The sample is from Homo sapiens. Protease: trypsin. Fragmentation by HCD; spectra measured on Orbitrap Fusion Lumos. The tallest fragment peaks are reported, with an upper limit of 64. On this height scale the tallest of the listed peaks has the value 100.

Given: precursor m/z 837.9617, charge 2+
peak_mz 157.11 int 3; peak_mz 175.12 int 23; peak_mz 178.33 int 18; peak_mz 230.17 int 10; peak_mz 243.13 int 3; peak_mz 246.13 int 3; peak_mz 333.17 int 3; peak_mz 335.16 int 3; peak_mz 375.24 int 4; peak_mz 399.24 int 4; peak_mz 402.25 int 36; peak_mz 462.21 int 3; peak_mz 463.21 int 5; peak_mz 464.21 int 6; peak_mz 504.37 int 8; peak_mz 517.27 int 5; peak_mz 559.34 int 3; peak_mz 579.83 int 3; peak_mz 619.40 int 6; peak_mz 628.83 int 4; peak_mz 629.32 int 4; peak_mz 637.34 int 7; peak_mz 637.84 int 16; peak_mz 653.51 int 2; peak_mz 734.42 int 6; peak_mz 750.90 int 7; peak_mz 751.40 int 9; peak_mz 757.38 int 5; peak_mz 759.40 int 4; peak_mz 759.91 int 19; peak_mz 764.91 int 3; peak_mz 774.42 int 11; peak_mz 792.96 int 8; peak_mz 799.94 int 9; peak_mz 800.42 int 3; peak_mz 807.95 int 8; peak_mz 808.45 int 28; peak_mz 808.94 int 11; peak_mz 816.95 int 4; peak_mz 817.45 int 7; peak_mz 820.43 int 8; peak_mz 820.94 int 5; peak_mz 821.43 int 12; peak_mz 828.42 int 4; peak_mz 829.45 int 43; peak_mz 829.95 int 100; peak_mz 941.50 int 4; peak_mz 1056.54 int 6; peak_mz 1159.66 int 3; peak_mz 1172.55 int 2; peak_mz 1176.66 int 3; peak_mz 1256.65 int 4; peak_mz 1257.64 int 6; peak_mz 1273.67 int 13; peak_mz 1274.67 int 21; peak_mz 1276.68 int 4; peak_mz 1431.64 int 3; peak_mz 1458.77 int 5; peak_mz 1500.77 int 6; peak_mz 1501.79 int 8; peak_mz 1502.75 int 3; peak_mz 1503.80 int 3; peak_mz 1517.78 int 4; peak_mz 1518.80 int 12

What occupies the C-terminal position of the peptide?
Arginine, i.e. R.

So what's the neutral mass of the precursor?
M = (m/z − 1.00728) × 2 = 1673.909 Da.

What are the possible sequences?
RLEC[+57.0215]LK[+229.1629]EDVQR (0.95)

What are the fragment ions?
157.11 -> y1-18, 175.12 -> y1, 230.17 -> tag ion, 399.24 -> b3, 402.25 -> y3, 517.27 -> y4, 579.83 -> b7^2, 628.83 -> b8-17^2, 637.34 -> b8^2, 750.90 -> b10^2, 751.40 -> y10-17^2, 759.91 -> y10^2, 829.45 -> parent-17^2, 1256.65 -> b8-17, 1273.67 -> b8, 1276.68 -> y8, 1501.79 -> y10-17, 1518.80 -> y10

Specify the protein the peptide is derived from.
Cell division cycle 5-like protein (CDC5L, Q99459), residues 766 to 776.

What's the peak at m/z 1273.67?
mz=1273.67; ion=b8; description=the first 8 residues (RLECLKED), charge 1+

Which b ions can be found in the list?
b3, b7, b8 and b10.

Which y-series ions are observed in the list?
y1, y3, y4, y8 and y10.